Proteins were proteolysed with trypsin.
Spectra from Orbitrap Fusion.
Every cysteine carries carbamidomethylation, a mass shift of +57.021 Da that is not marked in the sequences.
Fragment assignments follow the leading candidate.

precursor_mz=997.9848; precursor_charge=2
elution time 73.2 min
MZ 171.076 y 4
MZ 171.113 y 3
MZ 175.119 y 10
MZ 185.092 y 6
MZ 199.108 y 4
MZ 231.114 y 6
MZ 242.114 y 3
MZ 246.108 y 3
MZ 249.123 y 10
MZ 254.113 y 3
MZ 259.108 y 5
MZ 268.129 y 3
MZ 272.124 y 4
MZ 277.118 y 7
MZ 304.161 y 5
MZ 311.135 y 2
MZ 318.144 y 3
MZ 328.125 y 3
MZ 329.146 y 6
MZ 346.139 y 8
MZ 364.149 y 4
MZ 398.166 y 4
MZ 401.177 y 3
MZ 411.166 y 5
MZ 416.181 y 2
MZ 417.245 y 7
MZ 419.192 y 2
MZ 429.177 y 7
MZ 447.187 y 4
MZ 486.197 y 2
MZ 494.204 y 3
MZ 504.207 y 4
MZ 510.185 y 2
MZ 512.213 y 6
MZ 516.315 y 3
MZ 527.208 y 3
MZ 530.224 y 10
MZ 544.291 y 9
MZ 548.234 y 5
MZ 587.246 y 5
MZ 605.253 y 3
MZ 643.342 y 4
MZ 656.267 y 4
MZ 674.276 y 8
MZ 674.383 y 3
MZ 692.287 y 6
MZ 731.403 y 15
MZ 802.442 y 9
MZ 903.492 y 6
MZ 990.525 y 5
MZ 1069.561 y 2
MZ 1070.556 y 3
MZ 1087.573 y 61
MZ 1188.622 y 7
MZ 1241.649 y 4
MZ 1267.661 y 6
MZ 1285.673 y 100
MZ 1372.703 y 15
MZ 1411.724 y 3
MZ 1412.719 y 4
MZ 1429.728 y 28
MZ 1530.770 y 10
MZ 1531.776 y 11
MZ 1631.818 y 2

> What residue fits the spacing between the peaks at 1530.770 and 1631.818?
The interval measures 101.048 and matches threonine (T), residue mass 101.048.

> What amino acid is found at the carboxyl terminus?
Arginine, R.

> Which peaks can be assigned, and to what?
m/z 175.119: y1 +R
m/z 304.161: y2 +E
m/z 417.245: y3 +L
m/z 516.315: y4 +V
m/z 674.383: y6 +GT
m/z 731.403: y7 +G
m/z 802.442: y8 +A
m/z 903.492: y9 +T
m/z 990.525: y10 +S
m/z 1087.573: y11 +P
m/z 544.291: y11(2+)
m/z 1188.622: y12 +T
m/z 1285.673: y13 +P
m/z 643.342: y13(2+)
m/z 1372.703: y14 +S
m/z 1429.728: y15 +G
m/z 1530.770: y16 +T
m/z 1631.818: y17 +T
m/z 277.118: b2 +EF
m/z 364.149: b3 +S
m/z 1069.561: y11-18
m/z 1070.556: y11-17
m/z 1267.661: y13-18
m/z 1411.724: y15-18
m/z 259.108: b2-18
m/z 346.139: b3-18
m/z 447.187: b4-18
m/z 548.234: b5-18
m/z 605.253: b6-18
m/z 692.287: b7-18
m/z 249.123: a2
m/z 171.113: int PT-28
m/z 185.092: int SP
m/z 199.108: int PT
m/z 242.114: int GSP
m/z 246.108: int TGS
m/z 1412.719: y15-18 M+1
m/z 1531.776: y16 M+1

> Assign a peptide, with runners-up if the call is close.
EFSTTGSPTPSTAGGTVLER, 99%

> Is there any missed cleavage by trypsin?
No site was missed.